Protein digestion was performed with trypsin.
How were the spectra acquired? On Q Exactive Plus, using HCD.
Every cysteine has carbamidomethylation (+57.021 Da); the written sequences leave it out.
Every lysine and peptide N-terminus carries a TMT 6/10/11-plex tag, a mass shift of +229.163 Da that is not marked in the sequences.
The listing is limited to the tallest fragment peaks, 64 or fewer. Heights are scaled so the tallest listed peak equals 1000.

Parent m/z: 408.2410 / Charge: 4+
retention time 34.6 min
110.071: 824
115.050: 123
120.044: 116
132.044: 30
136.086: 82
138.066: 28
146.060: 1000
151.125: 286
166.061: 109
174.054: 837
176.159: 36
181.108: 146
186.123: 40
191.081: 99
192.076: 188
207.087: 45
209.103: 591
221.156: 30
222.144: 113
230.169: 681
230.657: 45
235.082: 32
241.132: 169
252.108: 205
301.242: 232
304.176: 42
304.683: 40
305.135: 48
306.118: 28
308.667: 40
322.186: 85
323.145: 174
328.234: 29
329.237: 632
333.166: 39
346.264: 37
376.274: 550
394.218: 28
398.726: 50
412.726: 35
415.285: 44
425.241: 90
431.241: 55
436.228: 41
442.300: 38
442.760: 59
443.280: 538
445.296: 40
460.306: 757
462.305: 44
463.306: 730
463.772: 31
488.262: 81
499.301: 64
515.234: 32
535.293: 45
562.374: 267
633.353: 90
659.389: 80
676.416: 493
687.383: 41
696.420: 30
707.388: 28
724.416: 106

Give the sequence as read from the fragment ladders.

In neutral form, the 4+ precursor at m/z 408.2410 has a mass of 1628.935 Da.

Series: y; read from: C-terminus; start: water plus a proton (19.018):
y1 376.274: +357.256 = K(+229.16)
y2 463.306: +87.032 = S
y3 562.374: +99.068 = V
y4 676.416: +114.042 = N
Spacing between the final y ion and MH+: 953.53 = a gap, not read here

The b series is read from the N-terminus and starts from a proton (1.007):
b1 329.237: +328.230 = V with the terminal +229.16
b2 443.280: +114.043 = N
b3 633.353: +190.073 = W(+3.99)

Joining the ladders at b 633.353 and y 676.416: 321.18 = a gap, not read here

The steps fix VNW(+3.99)<gap 321.18>NVSK, where a mass stands for residues that they leave open.

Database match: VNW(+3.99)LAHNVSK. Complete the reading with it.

321.18 Da is LAH, whose residues add up to 321.180.
Its calculated mass is 1628.940 Da, and the precursor gives 1628.935.

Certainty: 90%
Peak assignments:
y_1 376.274
y_2 463.306
y_3 562.374
y_4 676.416
y_6(2+) 442.760
y_7(2+) 499.301
b_1 329.237
b_2 443.280
b_3 633.353
y_2-18 445.296
y_4-17 659.389
y_5-17(2+) 398.726
a_1 301.242
a_2 415.285
internal LAH 322.186
internal AHN 323.145
internal LAHN 436.228
imm(H) 110.071
tag ion 230.169